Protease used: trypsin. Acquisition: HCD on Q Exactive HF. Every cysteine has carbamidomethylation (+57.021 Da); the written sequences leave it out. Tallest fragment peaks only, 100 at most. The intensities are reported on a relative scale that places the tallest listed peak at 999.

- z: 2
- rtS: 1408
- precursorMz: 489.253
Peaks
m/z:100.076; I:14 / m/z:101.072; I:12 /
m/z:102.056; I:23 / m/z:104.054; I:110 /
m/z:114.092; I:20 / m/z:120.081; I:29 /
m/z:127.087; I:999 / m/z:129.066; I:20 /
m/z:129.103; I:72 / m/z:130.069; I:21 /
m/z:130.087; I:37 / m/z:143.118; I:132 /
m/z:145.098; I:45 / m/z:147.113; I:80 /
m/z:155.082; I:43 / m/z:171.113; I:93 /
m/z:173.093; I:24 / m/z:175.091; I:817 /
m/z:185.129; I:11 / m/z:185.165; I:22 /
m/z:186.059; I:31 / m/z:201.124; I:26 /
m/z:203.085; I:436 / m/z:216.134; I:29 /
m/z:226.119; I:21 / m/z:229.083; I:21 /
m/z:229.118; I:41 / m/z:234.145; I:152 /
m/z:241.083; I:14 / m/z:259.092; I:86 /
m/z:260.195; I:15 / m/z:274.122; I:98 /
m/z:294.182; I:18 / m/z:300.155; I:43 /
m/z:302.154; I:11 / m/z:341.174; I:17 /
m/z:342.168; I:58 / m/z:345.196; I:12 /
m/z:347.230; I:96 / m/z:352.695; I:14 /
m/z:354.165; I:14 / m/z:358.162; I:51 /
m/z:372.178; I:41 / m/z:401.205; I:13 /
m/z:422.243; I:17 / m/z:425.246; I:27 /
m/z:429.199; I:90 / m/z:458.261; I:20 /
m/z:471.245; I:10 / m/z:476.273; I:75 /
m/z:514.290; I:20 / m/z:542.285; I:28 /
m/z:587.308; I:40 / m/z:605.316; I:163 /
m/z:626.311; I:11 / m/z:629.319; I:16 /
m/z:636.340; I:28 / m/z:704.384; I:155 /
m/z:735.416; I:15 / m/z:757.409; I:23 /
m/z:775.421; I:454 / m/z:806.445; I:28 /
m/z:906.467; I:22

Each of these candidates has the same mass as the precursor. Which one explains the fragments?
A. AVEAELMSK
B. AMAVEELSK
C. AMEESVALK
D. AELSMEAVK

Option B.

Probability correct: 99%
Peak identities:
a2: 175.091
y7: 775.421
b2: 203.085
y5: 605.316
y6: 704.384
y2: 234.145
AV-CO internal: 143.118
imm(M): 104.054
b3: 274.122
y3: 347.230
AV internal: 171.113
AVEE internal: 429.199
EE internal: 259.092
y1: 147.113
y4: 476.273
y1-H2O: 129.103
VEE internal: 358.162
AVE internal: 300.155
VE internal: 229.118
EEL internal: 372.178
y5-H2O: 587.308
y1-NH3: 130.087
y2-H2O: 216.134
LS internal: 201.124
y7-H2O: 757.409
imm(E): 102.056
y8: 906.467
y4-H2O: 458.261
y6^2: 352.695
EEL-H2O internal: 354.165
EE-H2O internal: 241.083
MAV internal: 302.154
VEEL internal: 471.245